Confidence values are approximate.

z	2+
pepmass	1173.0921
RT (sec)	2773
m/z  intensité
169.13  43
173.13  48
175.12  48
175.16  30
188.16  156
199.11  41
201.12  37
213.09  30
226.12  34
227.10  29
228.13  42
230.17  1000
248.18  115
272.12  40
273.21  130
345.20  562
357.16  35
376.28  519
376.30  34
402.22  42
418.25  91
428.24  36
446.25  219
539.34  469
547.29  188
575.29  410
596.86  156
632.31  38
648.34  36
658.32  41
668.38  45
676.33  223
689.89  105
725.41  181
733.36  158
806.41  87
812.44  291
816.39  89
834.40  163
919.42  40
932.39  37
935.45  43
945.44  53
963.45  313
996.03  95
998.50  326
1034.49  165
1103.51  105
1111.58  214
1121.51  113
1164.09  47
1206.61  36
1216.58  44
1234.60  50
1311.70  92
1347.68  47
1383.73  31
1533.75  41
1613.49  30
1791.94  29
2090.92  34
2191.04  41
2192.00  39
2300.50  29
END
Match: (tmt)-DTETGTEASILGESGEYK(tmt), 99%
Mods: a TMT 6/10/11-plex tag on the N-terminus and a TMT 6/10/11-plex tag on K18
Formula: C94[13C]8H163N21[15N]2O39
Matched intensity: 81%
Bonds covered: 16 of 17
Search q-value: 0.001
Taxon: Mus musculus
Precursor neutral mass: 2344.170 Da
Marked peaks: cleaved tag (230.17), b1+ (345.20), y1+ (376.28), y2+ (539.34), b3+ (575.29), y7+ (998.50), b7+ (963.45), y5+ (812.44), b4+ (676.33), b2+ (446.25), y8+ (1111.58), a3+ (547.29), y4+ (725.41), b8+ (1034.49), b6+ (834.40), b5+ (733.36), b9+ (1121.51), b9-H2O+ (1103.51), y10+ (1311.70), a2+ (418.25), b6-H2O+ (816.39), a6+ (806.41), b7-H2O+ (945.44), b10+ (1234.60), SI-CO internal (173.13), b11+ (1347.68), prec-H2O++ (1164.09), y3+ (668.38), b10-H2O+ (1216.58), a7+ (935.45), b4-H2O+ (658.32), b13+ (1533.75), SI internal (201.12), a4+ (648.34), a10+ (1206.61), b2-H2O+ (428.24)

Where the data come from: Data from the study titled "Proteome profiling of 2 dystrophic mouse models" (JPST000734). Derived from Mus musculus. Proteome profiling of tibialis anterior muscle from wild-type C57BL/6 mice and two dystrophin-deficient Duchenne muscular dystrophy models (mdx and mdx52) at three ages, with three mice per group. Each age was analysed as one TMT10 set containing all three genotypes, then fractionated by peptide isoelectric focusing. Sample conditions: strain: C57BL/6 background; material: tibialis anterior muscle; health: mixed: healthy and Duchenne muscular dystrophy models; multiplexed genotypes: wild type, mdx, mdx52 (3 mice each); fraction: IEF fraction 09. Digestion was done with trypsin. The measurements used Q Exactive as the mass spectrometer and HCD for fragmentation.